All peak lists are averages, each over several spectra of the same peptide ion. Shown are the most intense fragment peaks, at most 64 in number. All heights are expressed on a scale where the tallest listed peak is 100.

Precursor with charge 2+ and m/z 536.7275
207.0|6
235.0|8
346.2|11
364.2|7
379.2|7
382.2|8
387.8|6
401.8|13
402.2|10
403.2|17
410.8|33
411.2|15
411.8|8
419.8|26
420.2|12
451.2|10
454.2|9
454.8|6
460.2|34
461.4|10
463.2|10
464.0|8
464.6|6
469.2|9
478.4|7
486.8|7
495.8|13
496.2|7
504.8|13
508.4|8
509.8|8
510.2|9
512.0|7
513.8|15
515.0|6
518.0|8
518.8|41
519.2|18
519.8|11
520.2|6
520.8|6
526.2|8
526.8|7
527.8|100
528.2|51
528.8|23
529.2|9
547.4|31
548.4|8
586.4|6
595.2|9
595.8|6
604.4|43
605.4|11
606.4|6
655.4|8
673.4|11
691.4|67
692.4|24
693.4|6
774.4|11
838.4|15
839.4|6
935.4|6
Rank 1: FSM(ox)SGSGGGGGR (very high)
Modified residues: oxidation on M3; Calculated mass: 1071.4404 Da; Cleavages seen: 8 of 11; Stretches of unproven order: G9-R12
Fragment annotation: 235.0 (b2), 346.2 (y4), 364.2 (b3-H2O), 382.2 (b3), 403.2 (y5), 419.8 (y10 2+), 451.2 (b4-H2O), 460.2 (y6), 461.4 (y6 isotope), 463.2 (y11 2+), 469.2 (b4), 508.4 (b5-H2O), 526.2 (b5), 527.8 (precursor-H2O 2+), 547.4 (y7), 548.4 (y7 isotope), 586.4 (y8-H2O), 595.2 (b6-H2O), 604.4 (y8), 605.4 (y8 isotope), 673.4 (y9-H2O), 691.4 (y9), 692.4 (y9 isotope), 838.4 (y10), 839.4 (y10 isotope)

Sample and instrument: Sample organism: Danio rerio. MS2 fragmentation method: CID. Low-resolution MS/MS; allow 0.5 m/z on fragment masses.